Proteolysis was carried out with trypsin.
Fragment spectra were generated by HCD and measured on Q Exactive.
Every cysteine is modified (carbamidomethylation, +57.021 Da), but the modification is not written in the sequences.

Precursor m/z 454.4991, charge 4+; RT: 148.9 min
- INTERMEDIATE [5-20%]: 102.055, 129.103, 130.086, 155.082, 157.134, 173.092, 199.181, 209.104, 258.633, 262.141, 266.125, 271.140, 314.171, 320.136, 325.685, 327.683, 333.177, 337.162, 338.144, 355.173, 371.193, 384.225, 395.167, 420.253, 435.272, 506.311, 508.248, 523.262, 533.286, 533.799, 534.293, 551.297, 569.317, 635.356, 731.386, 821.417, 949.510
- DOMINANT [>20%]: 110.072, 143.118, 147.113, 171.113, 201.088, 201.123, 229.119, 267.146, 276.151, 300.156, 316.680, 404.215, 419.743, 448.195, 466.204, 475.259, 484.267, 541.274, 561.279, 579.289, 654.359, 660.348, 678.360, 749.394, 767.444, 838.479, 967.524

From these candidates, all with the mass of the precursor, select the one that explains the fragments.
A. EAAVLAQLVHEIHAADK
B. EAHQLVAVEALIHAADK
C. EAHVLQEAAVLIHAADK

B, EAHQLVAVEALIHAADK. Counting the matched b and y ions gives 11 for A, 22 for B and 14 for C.

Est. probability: 0.99
Matched peaks:
| m/z | ion |
|---|---|
| 143.118 | VA-CO internal |
| 579.289 | b5 |
| 541.274 | y5 |
| 448.195 | b4-H2O |
| 561.279 | b5-H2O |
| 654.359 | y6 |
| 475.259 | y9-H2O(2+) |
| 171.113 | VA internal |
| 838.479 | y8 |
| 466.204 | b4 |
| 967.524 | y9 |
| 404.215 | y4 |
| 201.123 | VE-CO internal |
| 300.156 | AVE internal |
| 767.444 | y7 |
| 484.267 | y9(2+) |
| 110.072 | imm H |
| 229.119 | VE internal |
| 678.360 | b6 |
| 419.743 | y8(2+) |
| 147.113 | y1 |
| 201.088 | b2 |
| 749.394 | b7 |
| 660.348 | b6-H2O |
| 569.317 | y11(2+) |
| 320.136 | b3-H2O |
| 130.086 | y1-NH3 |
| 533.799 | y10(2+) |
| 102.055 | a1 |
| 338.144 | b3 |
| 731.386 | b7-H2O |
| 384.225 | y7(2+) |
| 129.103 | y1-H2O |
| 395.167 | HAAD internal |
| 209.104 | AH internal |
| 327.683 | y6(2+) |
| 262.141 | y2 |
| 333.177 | y3 |
| 337.162 | AHQ internal |
| 173.092 | a2 |
| 371.193 | AVEA internal |
| 314.171 | EAL internal |
| 949.510 | y9-H2O |
| 266.125 | HQ internal |
| 551.297 | a5 |
| 271.140 | y5(2+) |
| 523.262 | y5-H2O |
| 435.272 | ALIH internal |